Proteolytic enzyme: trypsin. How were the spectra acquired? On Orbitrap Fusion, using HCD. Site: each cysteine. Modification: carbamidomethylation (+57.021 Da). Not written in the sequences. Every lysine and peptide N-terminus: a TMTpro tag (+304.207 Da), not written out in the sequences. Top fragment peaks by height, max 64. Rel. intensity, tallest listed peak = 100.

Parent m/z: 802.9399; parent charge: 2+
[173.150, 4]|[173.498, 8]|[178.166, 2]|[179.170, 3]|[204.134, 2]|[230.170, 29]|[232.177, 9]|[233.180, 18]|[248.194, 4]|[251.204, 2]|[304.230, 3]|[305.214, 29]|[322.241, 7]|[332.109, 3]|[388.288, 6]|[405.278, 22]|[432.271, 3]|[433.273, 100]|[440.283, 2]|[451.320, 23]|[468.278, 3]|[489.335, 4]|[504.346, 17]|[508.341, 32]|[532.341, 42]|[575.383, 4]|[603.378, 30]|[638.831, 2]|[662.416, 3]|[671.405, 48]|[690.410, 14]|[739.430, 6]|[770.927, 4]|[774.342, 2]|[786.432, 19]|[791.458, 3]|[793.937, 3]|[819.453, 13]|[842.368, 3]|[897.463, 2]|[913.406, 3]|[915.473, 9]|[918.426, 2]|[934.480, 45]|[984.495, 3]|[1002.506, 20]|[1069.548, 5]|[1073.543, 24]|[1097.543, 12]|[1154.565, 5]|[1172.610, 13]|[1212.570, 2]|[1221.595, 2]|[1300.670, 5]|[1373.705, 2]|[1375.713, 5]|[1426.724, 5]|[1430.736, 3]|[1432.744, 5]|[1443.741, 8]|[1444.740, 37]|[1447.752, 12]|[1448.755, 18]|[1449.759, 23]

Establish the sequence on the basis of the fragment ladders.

The precursor sits at m/z 802.9399 with charge 2+, so the neutral mass is 1603.865 Da.

Take water plus a proton (19.018) as the start and read the y series from the C-terminus:
y1 451.320: +432.302 = K(+304.21)
y2 508.341: +57.021 = G
y3 671.405: +163.064 = Y
y4 786.432: +115.027 = D
y5 915.473: +129.041 = E
y6 1002.506: +87.033 = S
y7 1073.543: +71.037 = A
y8 1172.610: +99.067 = V
Subtract the last y ion from the whole peptide (MH+): 432.26 = Q with the terminal +304.21

b ladder from the N-terminus, baseline proton = 1.007:
b1 433.273: +432.266 = Q with the terminal +304.21
b2 532.341: +99.068 = V
b3 603.378: +71.037 = A
b4 690.410: +87.032 = S
b5 819.453: +129.043 = E
b6 934.480: +115.027 = D
b7 1097.543: +163.063 = Y
b8 1154.565: +57.022 = G
MH+ minus water minus the last b ion: 432.30 = K(+304.21)

Record: peptide QVASEDYGK, matched; mass 1603.870 Da, calculated.

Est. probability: 99%
Labelled peaks:
- 433.273: b1
- 671.405: y3
- 934.480: b6
- 532.341: b2
- 508.341: y2
- 603.378: b3
- 305.214: whole tag
- 1073.543: y7
- 451.320: y1
- 405.278: a1
- 1002.506: y6
- 786.432: y4
- 504.346: a2
- 690.410: b4
- 819.453: b5
- 1172.610: y8
- 1097.543: b7
- 915.473: y5
- 1154.565: b8
- 1069.548: a7
- 575.383: a3
- 793.937: parent-H2O²⁺
- 332.109: internal SED
- 984.495: y6-H2O
- 662.416: a4
- 791.458: a5
- 897.463: y5-H2O